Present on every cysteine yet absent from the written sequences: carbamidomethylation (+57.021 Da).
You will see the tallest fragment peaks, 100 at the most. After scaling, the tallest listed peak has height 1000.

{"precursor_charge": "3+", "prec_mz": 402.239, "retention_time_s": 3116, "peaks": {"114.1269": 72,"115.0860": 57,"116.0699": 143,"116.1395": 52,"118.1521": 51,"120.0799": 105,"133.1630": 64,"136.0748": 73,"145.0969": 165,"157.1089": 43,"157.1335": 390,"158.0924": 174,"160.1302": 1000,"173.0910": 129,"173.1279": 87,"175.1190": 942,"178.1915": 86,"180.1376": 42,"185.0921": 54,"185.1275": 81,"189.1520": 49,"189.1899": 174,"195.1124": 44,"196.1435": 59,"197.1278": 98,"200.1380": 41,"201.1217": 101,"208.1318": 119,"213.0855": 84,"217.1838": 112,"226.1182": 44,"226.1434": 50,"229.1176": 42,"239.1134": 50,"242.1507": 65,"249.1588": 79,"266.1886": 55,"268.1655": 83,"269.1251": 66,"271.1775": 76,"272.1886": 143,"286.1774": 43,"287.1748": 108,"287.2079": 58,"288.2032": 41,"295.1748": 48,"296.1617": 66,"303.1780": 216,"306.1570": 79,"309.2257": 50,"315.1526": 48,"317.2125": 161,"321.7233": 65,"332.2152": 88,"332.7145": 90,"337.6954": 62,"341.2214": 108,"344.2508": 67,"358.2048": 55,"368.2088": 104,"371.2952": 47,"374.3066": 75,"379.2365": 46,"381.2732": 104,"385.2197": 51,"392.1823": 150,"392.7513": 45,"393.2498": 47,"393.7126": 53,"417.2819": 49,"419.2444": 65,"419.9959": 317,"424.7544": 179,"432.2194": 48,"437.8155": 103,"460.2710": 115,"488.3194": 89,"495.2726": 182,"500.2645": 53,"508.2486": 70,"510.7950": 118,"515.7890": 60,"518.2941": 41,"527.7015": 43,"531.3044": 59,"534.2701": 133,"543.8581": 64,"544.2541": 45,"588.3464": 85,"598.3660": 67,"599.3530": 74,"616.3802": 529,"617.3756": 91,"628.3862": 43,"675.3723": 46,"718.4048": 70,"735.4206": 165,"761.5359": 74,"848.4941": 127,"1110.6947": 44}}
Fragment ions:
120.0799 F immonium
157.1089 y1-H2O
157.1335 a2
158.0924 y1-NH3
175.1190 y1
185.1275 b2
268.1655 b3-H2O
286.1774 b3
303.1780 y2
368.2088 y5++
424.7544 y6++
432.2194 y3
460.2710 y7++
488.3194 internal ALFK(+28.03)
510.7950 y8++
588.3464 y4
599.3530 b6-H2O
617.3756 b6
735.4206 y5
848.4941 y6
Potential peptides:
1. ALTALFK(+28.03)EQR | good
PTMs: dimethylation on K7
Elemental formula: C55H93N15O15
Theoretical neutral mass: 1203.6976 Da
Bond coverage: 8 of 9
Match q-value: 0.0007
Protein match: Ataxin-10 (Atxn10, P28658)
Position in protein: 28-37
Order not shown by the fragments: A1-L2

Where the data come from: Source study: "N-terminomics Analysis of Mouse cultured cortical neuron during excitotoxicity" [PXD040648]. The material is from Mus musculus. The study asks which neuronal proteins are proteolytically processed during glutamate-induced excitotoxicity, using N-terminomics (TAILS) on cultured mouse cortical neurons. Untreated neurons and neurons treated with 100 µM glutamate, with or without 20 µM calpeptin, for 30 or 240 min were differentially dimethyl-labelled and combined 1:1, in three biological replicates. These runs appear to be fractions of a calpeptin plus glutamate, 240 min, replicate 3 mix. RIPA lysates, acetone precipitation, reduction/alkylation, light/heavy formaldehyde dimethylation, 1:1 mixing, trypsin digestion, polyglycerol-aldehyde negative selection of N-terminal peptides (TAILS), SDB-RPS desalting, fractionation, LC-MS/MS on LTQ-Orbitrap. Sample details: strain: C57BL/6; material: primary cortical neurons (embryonic, 7 days in vitro); medium: neurobasal medium with B27; extract: N-terminal peptide enrichment (TAILS); fraction: fraction 1. Protease: trypsin. MS2 spectra: HCD, acquired on LTQ Orbitrap.